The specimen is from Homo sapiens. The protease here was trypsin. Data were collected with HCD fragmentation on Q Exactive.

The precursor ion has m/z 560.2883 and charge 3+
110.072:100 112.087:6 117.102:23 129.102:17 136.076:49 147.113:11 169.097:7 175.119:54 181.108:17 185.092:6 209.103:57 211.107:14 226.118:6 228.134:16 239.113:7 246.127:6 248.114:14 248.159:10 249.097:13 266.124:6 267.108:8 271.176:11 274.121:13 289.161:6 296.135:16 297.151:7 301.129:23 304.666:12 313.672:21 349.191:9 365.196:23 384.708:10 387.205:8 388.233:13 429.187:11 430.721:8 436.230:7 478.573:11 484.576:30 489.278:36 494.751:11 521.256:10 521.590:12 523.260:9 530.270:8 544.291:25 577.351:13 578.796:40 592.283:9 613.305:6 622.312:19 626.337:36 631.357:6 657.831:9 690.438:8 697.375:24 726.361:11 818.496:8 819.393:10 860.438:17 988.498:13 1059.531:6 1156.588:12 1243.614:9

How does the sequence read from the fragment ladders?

The 3+ precursor ion, m/z 560.2883, has neutral mass 1677.843 Da.

From a start of water plus a proton (19.018), the y ions read from the C-terminal end:
y1 175.119: +156.101 = R
y2 289.161: +114.042 = N
y3 388.233: +99.072 = V
y4 489.278: +101.045 = T
y5 626.337: +137.059 = H
y6 697.375: +71.038 = A
y7 860.438: +163.063 = Y
y 988.498: +128.060 = possibly Q, or A + G
y 1059.531: +71.033 = A
y 1156.588: +97.057 = P
y 1243.614: +87.026 = S
Beyond the last y ion, up to the whole peptide (MH+): 435.24 = a gap, left open

b series (read from the N-terminus; start 1.007, a proton):
b2 228.134: +227.127 = possibly A + R, or L/I + N, or Q + V
b3 365.196: +137.062 = H
b4 436.230: +71.034 = A
b5 523.260: +87.030 = S

Partial sequence: (227.127 Da)HASPA(128.060 Da)YAHTVNR.

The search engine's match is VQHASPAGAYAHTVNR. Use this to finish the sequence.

227.127: VQ, 227.127 by calculation
128.060: GA, 128.059 by calculation
Whole peptide: calculated 1677.834 Da, measured 1677.843.

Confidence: probable
Labelled peaks: 110.072 -> Imm-H | 112.087 -> Imm-R-NH3 | 136.076 -> Imm-Y | 169.097 -> internal PA | 175.119 -> y1 | 181.108 -> internal HA-CO | 185.092 -> internal SP | 209.103 -> internal HA | 211.107 -> b2-NH3 | 226.118 -> internal PAG | 228.134 -> b2 | 239.113 -> internal HT | 266.124 -> internal QH | 289.161 -> y2 | 296.135 -> internal HAS | 304.666 -> y5-H2O++ | 313.672 -> y5++ | 349.191 -> y6++ | 365.196 -> b3 | 388.233 -> y3 | 430.721 -> y7++ | 436.230 -> b4 | 484.576 -> y14+++ | 489.278 -> y4 | 494.751 -> y9++ | 523.260 -> b5 | 530.270 -> y10++ | 578.796 -> y11++ | 613.305 -> y12-H2O++ | 622.312 -> y12++ | 626.337 -> y5 | 657.831 -> y13++ | 697.375 -> y6 | 726.361 -> y14++ | 860.438 -> y7 | 988.498 -> y9 | 1059.531 -> y10 | 1156.588 -> y11 | 1243.614 -> y12